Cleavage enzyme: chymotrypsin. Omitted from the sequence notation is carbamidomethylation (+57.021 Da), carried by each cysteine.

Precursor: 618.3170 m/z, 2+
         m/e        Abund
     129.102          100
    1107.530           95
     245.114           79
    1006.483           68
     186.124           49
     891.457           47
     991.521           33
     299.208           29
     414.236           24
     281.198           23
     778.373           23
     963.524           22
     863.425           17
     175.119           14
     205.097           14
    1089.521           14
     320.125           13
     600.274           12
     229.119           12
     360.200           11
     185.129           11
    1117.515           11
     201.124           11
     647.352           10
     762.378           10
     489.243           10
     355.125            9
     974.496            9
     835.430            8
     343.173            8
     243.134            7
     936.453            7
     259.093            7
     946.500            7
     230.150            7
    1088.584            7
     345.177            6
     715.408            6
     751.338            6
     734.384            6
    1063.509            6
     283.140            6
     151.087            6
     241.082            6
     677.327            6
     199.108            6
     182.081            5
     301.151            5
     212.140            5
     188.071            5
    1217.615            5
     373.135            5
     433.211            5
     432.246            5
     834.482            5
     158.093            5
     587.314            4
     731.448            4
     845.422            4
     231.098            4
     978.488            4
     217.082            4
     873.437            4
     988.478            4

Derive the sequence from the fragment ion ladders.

With m/z 618.3170 and charge 2+, the precursor has a neutral mass of 1234.619 Da.

y series (read from the C-terminus; start 19.018, water plus a proton):
y2 245.114: +226.096 = a gap consistent with E + P
y? 677.327: +432.213 = a gap that this step does not resolve
y? 778.373: +101.046 = T
y? 891.457: +113.084 = L/I
y? 1006.483: +115.026 = D
y? 1107.530: +101.047 = T
Mass difference, last y ion to MH+: 128.10 = K

The b ladder begins at 1.007 (a proton) and is read from the N-terminus:
b2 230.150: +229.143 = a gap consistent with K + T
b3 345.177: +115.027 = D
b? 715.408: +370.231 = a gap that this step does not resolve
b? 991.521: +276.113 = a gap consistent with E + F
The gap from the last b ion to the whole peptide (MH+, less water) is 226.10, which corresponds to a gap consistent with E + P

Between the cleavages of b 715.408 and y 677.327, by the precursor mass: 156.10 = R

Putting the steps together: KTDLTR(276.113 Da)(226.096 Da). This is not a full sequence. Read L as L or I.

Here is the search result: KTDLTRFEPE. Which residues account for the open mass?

Gap 276.113 -> FE (276.111)
Gap 226.096 -> PE (226.095)
Calculated mass 1234.619 Da; observed 1234.619 Da.

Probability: 0.99
Peak annotations:
1107.530	y9+
245.114	y2+
1006.483	y8+
891.457	y7+
991.521	b8+
778.373	y6+
963.524	a8+
1089.521	y9-H2O+
229.119	internal-DL
201.124	internal-DL-CO
974.496	b8-NH3+
230.150	b2+
345.177	b3+
715.408	b6+
677.327	y5+
212.140	b2-H2O+
217.082	internal-TD
988.478	y8-H2O+